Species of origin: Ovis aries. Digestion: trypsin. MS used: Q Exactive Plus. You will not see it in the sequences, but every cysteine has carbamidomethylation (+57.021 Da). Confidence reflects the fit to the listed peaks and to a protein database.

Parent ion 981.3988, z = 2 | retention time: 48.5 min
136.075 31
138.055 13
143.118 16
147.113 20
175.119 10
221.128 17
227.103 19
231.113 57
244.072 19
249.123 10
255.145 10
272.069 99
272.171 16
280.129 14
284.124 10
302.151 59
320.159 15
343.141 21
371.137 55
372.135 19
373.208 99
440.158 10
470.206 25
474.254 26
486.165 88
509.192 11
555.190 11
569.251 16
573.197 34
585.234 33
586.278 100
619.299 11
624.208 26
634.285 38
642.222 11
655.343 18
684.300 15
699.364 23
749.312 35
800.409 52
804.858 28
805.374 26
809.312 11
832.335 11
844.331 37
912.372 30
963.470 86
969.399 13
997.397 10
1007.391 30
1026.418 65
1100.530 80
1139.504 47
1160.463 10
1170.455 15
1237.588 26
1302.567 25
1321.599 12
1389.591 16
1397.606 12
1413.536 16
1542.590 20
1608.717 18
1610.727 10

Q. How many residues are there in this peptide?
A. 16 residues.

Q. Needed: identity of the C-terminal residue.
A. Lysine, K.

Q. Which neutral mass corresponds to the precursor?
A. From (m/z − 1.00728) × 2 we get 1960.783 Da.

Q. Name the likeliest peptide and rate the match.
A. [-17.0265]-QCVDSSYLNYDCTPEK (confidence 0.99)

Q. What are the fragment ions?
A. Imm-Y at 136.075 | y1 at 147.113 | int PE at 227.103 | a2 at 244.072 | b2 at 272.069 | a3 at 343.141 | b3 at 371.137 | y3 at 373.208 | y4 at 474.254 | b4 at 486.165 | b5-18 at 555.190 | b5 at 573.197 | y5 at 634.285 | b6-18 at 642.222 | y6 at 749.312 | y7 at 912.372 | y8 at 1026.418 | y9 at 1139.504 | y10 at 1302.567 | y11 at 1389.591
Probable second peptide in the scan: FTAVEDQYYCVDCYK, 2+, precursor 980.91. Ions: b2 at 249.123 | b3 at 320.159 | y3 at 470.206 | y4 at 585.234 | y5 at 684.300 | y6 at 844.331 | y7 at 1007.391 | y8 at 1170.455 | y10 at 1413.536 | y11 at 1542.590